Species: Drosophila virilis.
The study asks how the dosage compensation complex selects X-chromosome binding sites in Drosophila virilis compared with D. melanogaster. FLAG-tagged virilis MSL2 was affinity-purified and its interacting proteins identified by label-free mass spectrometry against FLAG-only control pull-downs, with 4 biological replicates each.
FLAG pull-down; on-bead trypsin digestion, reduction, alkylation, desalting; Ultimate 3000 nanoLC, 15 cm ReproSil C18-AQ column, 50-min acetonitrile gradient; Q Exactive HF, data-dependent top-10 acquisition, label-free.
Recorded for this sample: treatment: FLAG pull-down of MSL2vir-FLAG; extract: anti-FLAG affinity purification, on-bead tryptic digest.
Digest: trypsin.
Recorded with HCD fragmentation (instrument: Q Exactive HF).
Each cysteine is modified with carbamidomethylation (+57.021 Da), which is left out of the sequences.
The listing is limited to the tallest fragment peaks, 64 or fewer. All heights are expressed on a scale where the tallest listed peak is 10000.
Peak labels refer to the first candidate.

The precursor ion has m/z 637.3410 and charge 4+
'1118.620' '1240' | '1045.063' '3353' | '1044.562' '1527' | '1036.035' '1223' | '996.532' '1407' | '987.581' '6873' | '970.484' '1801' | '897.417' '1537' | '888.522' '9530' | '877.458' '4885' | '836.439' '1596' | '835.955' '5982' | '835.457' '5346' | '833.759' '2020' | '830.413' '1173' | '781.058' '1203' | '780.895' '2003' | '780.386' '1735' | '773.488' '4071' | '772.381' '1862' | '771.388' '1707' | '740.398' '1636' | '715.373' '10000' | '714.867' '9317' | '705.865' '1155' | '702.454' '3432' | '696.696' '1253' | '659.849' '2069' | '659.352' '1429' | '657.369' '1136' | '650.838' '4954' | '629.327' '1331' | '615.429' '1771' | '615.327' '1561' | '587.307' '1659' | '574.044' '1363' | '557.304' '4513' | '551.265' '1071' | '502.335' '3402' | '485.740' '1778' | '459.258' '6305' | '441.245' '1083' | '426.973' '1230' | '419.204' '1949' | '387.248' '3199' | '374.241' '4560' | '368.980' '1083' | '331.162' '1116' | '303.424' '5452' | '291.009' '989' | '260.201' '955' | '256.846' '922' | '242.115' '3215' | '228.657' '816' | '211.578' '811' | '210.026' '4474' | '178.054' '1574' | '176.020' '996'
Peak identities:
260.201	y2
374.241	y3
502.335	y4
615.429	y5
702.454	y6
773.488	y7
387.248	y7++
888.522	y8
987.581	y9
1118.620	y10
835.457	y15++
557.304	y15+++
1044.562	y19++
696.696	y19+++
459.258	b5
740.398	b8
877.458	b9
650.838	b13++
714.867	b14++
780.386	b15++
615.327	y11-NH3++
1036.035	y19-NH3++
441.245	b5-H2O
705.865	b14-H2O++
771.388	b15-H2O++
331.162	STAA internal
419.204	PPSH internal
715.373	b14++ isotope
835.955	y15++ isotope
1045.063	y19++ isotope
Best candidate: KSTAAPPSHPPTQQMVDASIKNLK [very high]
PTMs: none
Mass error: +1.0 ppm
Share of listed intensity explained: 70%
Bonds covered: 13 of 23